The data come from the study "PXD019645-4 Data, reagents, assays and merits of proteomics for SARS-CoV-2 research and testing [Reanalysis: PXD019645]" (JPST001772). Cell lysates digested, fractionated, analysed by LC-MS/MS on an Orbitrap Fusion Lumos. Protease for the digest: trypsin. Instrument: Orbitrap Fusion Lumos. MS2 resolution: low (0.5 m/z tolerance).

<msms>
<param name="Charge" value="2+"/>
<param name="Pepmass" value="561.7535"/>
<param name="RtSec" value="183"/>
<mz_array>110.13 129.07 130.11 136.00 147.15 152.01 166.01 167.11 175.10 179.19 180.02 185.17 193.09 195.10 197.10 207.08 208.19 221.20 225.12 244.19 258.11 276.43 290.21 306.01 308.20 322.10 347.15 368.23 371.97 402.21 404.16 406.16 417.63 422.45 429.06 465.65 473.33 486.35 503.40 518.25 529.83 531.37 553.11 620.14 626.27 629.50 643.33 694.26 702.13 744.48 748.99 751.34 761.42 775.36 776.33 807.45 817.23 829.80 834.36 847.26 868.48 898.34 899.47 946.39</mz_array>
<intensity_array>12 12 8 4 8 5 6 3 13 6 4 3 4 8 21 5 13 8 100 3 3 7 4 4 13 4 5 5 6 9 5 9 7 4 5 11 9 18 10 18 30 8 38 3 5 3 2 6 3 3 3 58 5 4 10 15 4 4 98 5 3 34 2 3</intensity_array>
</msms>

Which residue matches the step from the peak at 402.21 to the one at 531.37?
The gap comes to 129.16. The residue that fits is glutamate (E), residue mass 129.04.

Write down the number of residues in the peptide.
Number of residues: 9.

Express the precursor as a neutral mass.
That works out to 1121.492 Da: (m/z − 1.00728) × 2.

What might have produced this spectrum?
- SHM[Oxidation]GYEQVR, probability 0.99

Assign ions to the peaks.
175.10 y1 | 402.21 y3 | 531.37 y4 | 694.26 y5 | 751.34 y6 | 898.34 y7 | 518.25 y8++ | 225.12 b2 | 429.06 b4 | 207.08 b2-H2O | 197.10 a2 | 553.11 precursor-H2O++ | 110.13 imm(H) | 136.00 imm(Y) | 899.47 y7 M+1

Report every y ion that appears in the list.
y1, y3, y4, y5, y6, y7 and y8.